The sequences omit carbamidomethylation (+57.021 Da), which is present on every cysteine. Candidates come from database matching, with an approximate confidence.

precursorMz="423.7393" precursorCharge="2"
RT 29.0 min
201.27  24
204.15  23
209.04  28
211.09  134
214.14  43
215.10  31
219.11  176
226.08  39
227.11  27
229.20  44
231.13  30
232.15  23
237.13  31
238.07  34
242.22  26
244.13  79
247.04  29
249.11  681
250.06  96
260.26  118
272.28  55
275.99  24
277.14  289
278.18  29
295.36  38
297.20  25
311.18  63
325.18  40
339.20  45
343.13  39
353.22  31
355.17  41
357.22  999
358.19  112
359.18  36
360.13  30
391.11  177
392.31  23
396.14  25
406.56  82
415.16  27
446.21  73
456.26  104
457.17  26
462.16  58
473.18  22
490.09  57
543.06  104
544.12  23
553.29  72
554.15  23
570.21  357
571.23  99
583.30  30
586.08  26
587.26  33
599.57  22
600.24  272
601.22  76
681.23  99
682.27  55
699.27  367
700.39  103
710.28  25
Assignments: 249.11 is a2+, 260.26 is y2+, 277.14 is b2+, 339.20 is y3-H2O+, 357.22 is y3+, 358.19 is y3+ iso1, 391.11 is b3+, 456.26 is y4+, 457.17 is y4+ iso1, 473.18 is b4-NH3+, 490.09 is b4+, 570.21 is y5+, 571.23 is y5+ iso1, 587.26 is b5+, 699.27 is y6+
Suggested sequence: FENVPIK (prob. 99%)
PTMs: none
Calculated monoisotopic mass: 845.4647 Da
Bond coverage: 5 of 6
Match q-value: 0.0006
Organism: Bacillus subtilis
Precursor neutral mass: 845.464 Da

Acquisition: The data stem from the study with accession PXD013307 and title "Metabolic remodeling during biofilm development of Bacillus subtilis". Taxon: Bacillus subtilis subsp. subtilis NCIB 3610 = ATCC 6051 = DSM 10. Sample conditions: strain: NCIB 3610; material: pellicle biofilm cells; time: 32 h. Proteins were cut into peptides with trypsin. The data were collected using HCD fragmentation. Fragment masses are of low resolution, good to about 0.5 m/z.